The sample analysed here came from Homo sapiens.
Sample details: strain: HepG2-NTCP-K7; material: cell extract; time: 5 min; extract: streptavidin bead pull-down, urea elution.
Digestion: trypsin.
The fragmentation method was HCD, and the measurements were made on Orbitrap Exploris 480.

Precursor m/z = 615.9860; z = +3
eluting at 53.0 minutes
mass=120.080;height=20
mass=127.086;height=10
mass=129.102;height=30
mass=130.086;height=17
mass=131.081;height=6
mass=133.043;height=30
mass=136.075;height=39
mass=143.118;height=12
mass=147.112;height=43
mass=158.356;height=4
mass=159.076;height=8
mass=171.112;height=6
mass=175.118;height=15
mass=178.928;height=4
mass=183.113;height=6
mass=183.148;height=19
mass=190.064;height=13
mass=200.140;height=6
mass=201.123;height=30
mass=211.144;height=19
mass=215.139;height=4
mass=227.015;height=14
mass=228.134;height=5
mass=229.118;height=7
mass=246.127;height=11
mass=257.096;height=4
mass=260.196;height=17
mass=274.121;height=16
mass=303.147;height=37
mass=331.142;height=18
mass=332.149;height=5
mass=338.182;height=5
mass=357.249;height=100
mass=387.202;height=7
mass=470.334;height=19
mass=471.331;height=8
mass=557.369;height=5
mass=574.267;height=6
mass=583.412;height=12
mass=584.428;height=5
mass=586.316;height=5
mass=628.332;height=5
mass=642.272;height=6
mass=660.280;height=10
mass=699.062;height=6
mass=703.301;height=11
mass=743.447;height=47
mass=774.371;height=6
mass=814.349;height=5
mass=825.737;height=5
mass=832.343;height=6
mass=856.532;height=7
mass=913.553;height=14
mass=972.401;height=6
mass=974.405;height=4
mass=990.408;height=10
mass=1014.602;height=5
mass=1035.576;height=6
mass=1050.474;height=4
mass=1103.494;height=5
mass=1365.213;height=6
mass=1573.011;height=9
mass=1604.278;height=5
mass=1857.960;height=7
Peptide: [+57.0215]-C[+57.0215]IKDEETGLC[+57.0215]LLPLK - 0.50; else C[+57.0215]IK[+57.0215]DEETGLC[+57.0215]LLPLK - 0.15; else other - 0.35
Peak assignments (top candidate): y1-H2O = 129.102, y1-NH3 = 130.086, internal TG-CO = 131.081, imm(C(cam)) = 133.043, internal GL-CO = 143.118, y1 = 147.112, internal TG = 159.076, internal GL = 171.112, internal LP-CO = 183.148, a1 = 190.064, internal LP = 211.144, internal LC[+57.0215]-CO = 246.127, y2 = 260.196, internal LC[+57.0215] = 274.121, a2 = 303.147, b2 = 331.142, y3 = 357.249, internal LC[+57.0215]L = 387.202, y4 = 470.334, b4 = 574.267, y5 = 583.412, y11-NH3²⁺ = 628.332, b5 = 703.301, y6 = 743.447, b6-H2O = 814.349, b6 = 832.343, y7 = 856.532, y8 = 913.553, b8-H2O = 972.401, b8 = 990.408, y9 = 1014.602, b9 = 1103.494